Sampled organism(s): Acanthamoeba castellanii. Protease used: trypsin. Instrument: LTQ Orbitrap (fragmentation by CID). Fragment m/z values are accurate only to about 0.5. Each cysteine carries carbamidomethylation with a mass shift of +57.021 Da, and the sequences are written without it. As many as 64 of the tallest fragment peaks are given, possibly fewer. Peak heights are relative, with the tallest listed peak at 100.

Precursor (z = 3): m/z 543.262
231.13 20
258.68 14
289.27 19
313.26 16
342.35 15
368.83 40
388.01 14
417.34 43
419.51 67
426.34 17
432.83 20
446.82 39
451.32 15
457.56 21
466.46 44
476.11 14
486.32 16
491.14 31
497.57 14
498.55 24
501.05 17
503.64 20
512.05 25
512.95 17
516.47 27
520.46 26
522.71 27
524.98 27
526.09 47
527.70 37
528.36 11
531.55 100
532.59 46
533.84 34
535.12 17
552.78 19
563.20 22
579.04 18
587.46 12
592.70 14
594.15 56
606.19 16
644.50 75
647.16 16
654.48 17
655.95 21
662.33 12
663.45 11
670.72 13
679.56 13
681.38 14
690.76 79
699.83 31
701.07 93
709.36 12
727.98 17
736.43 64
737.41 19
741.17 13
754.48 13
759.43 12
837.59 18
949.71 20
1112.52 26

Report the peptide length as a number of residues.
14 residues.

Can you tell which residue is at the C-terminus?
Arginine, i.e. R.

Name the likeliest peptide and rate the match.
TESSVTWTGYVQNR (99%)

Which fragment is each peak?
231.13 (b2); 289.27 (y2); 368.83 (y6++); 417.34 (y3); 419.51 (y7++); 446.82 (b8++); 466.46 (b9-H2O++); 486.32 (b5-H2O); 516.47 (y4); 563.20 (y9++); 655.95 (y11++); 670.72 (b12++); 679.56 (y5); 699.83 (y12++); 736.43 (y6); 737.41 (y6 iso1); 837.59 (y7); 1112.52 (b10)

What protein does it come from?
Uncharacterized protein (ACA1_059600, L8GXF4), residues 64 to 77; the same sequence is also encoded elsewhere (other genes: 1).

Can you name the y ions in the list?
y2, y3, y4, y5, y6, y7, y9, y11 and y12.

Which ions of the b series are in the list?
b2, b8, b10 and b12.

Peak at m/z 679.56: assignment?
mz=679.56; ion=y5; description=the last 5 residues (YVQNR), charge 1+